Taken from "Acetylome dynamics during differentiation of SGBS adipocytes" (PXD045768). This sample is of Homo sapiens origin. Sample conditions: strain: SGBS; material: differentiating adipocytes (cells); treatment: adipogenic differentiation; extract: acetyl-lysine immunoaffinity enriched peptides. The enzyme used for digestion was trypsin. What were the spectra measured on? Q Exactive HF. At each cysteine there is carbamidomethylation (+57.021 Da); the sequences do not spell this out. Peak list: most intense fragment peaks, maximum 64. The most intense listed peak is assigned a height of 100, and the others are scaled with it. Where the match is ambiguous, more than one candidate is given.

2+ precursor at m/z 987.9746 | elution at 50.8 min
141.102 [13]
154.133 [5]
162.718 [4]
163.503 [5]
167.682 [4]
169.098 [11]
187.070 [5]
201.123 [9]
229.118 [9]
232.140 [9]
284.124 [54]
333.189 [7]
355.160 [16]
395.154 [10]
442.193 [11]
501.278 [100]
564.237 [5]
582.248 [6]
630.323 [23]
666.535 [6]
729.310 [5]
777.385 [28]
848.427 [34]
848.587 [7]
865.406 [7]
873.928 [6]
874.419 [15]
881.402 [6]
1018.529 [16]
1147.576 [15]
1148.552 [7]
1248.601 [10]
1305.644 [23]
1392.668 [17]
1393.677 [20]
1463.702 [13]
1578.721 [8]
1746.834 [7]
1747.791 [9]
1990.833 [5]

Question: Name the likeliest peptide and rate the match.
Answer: VEPADASGTEK[+42.0106]AFEPATGR (prob. 99%)

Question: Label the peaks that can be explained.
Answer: 141.102 (int(PA-CO)), 169.098 (int(PA)), 187.070 (int(AD)), 201.123 (a2), 229.118 (b2), 232.140 (y2), 284.124 (int(PAD)), 333.189 (y3), 355.160 (int(PADA)), 442.193 (int(PADAS)), 501.278 (y5), 630.323 (y6), 777.385 (y7), 848.427 (y8), 865.406 (y17-NH3++), 873.928 (y17++), 1018.529 (y9), 1147.576 (y10), 1248.601 (y11), 1305.644 (y12), 1392.668 (y13), 1393.677 (y13 M+1), 1463.702 (y14), 1578.721 (y15), 1746.834 (y17)

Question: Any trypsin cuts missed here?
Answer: None present.

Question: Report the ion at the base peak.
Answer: m/z 501.278 is identified as y5, representing the last 5 residues (PATGR), charge 1+.